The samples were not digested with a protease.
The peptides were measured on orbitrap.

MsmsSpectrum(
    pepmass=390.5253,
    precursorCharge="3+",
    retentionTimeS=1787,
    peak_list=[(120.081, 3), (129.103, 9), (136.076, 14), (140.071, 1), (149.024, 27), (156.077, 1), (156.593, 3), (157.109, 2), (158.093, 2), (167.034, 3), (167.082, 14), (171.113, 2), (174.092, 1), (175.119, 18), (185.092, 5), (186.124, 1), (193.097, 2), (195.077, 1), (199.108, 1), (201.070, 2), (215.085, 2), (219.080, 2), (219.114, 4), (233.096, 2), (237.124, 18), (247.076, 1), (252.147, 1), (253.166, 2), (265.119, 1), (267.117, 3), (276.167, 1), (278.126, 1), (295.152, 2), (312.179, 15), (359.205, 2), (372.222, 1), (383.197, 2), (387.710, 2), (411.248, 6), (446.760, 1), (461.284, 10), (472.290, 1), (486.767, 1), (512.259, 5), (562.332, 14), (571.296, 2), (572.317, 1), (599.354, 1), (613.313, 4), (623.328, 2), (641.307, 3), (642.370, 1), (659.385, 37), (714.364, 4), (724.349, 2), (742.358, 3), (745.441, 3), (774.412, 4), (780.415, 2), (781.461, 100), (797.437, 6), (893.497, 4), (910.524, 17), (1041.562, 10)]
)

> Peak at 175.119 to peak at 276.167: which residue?
Here the gap is 101.048, a match for threonine (T) with its residue mass of 101.048.

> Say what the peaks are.
Imm-Y 136.08; y1-H2O 157.11; y1-NH3 158.09; y1 175.12; a2 237.12; b2 265.12; y2 276.17; y7^2 387.71; y4 461.28; y5 562.33; y6 659.39; y7 774.41

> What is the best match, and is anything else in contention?
- TYMDPTGKTR, probability 0.99

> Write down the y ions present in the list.
y1, y2, y4, y5, y6 and y7.

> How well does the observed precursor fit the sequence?
Using the theoretical m/z of 390.5255, one obtains an error of -0.5 ppm.